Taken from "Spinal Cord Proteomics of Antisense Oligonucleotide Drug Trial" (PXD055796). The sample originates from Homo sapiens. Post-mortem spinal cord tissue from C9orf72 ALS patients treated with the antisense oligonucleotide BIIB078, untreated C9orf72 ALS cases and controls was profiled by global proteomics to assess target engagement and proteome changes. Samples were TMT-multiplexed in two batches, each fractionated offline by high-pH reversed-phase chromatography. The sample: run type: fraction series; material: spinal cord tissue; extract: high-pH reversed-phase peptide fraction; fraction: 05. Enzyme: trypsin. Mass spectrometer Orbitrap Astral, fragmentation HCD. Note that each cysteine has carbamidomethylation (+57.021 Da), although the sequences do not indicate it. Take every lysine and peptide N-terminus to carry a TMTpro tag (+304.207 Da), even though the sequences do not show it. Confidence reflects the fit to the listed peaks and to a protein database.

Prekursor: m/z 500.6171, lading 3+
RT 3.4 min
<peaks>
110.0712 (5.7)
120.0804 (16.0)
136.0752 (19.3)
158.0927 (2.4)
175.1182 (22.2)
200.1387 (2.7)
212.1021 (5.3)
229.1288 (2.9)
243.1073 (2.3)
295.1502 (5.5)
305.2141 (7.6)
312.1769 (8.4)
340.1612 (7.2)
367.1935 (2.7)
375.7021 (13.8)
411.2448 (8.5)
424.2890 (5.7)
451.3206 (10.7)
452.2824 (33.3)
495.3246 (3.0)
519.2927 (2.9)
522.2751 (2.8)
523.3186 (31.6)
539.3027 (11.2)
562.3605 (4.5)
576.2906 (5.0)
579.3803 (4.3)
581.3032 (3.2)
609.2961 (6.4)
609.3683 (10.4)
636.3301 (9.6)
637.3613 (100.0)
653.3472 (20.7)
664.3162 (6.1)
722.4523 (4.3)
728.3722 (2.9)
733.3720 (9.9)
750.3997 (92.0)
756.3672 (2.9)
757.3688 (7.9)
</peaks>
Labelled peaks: 175.12 is y1, 312.18 is y2, 411.24 is y3, 539.30 is y4, 653.35 is y5, 750.40 is y6, 375.70 is y6++, 452.28 is b1, 523.32 is b2, 637.36 is b3, 158.09 is y1-NH3, 295.15 is y2-NH3, 522.28 is y4-NH3, 733.37 is y6-NH3, 367.19 is y6-NH3++, 424.29 is a1, 495.32 is a2, 609.37 is a3, 212.10 is int(PN), 243.11 is int(NQ), 340.16 is int(PNQ), 576.29 is int(PNQVH), 110.07 is immonium H, 120.08 is immonium F, 305.21 is intact tag
Proposed peptide: FANLPNQVHR (99%)
Calculated mass: 1498.8329 Da
Mass error: -2.3 ppm
Bonds covered: 9 of 9
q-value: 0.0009
Source protein: Septin-2 (SEPTIN2, Q15019)
Residues: 20-29
Species: Homo sapiens
Precursor neutral mass: 1498.829 Da